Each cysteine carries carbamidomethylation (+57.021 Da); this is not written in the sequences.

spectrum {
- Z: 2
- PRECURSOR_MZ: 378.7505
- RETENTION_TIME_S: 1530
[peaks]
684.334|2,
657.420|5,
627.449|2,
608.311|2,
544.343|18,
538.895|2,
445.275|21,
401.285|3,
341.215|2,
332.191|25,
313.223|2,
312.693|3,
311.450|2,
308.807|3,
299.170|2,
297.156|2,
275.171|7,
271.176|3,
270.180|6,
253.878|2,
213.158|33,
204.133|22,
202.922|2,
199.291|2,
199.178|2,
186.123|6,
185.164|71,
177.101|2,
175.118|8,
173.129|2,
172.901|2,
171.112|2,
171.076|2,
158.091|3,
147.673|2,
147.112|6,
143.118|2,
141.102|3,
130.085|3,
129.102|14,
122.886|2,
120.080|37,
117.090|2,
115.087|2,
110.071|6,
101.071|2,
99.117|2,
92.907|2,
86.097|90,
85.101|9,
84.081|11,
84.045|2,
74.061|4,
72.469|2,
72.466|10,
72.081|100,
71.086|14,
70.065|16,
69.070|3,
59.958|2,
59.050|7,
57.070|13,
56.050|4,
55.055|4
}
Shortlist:
1) VLVLGAGK | 0.95
Mods: none | Mass error: -5.4 ppm | Intensity explained: 68% | Bond coverage: 7 of 7 | Measured neutral mass: 755.486 Da | Residues the ladder does not order: none
Peak identities: {"immonium V": 72.081, "immonium K-NH3": 84.081, "immonium L/I": 86.097, "y1-H2O": 129.102, "y1-NH3": 130.085, "internal LG-CO": 143.118, "y1": 147.112, "internal LG": 171.112, "a2": 185.164, "y2-H2O": 186.123, "y2": 204.133, "b2": 213.158, "internal VLG": 270.180, "y3": 275.171, "internal LGAG": 299.170, "y4": 332.191, "internal VLGA": 341.215, "y5": 445.275, "y6": 544.343, "y7": 657.420}

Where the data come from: Material from Nitrospira moscoviensis was analysed. Conditions of this sample: run type: fraction series; strain: M-1; genome: NZ_CP011801.1; material: cells; medium: NOB mineral salts medium with nitrite; setting: membrane bioreactor, steady state; extract: soluble protein fraction, high pH reversed-phase fractionated; fraction: high pH fraction 5. Protease: trypsin. Data acquired on Q Exactive.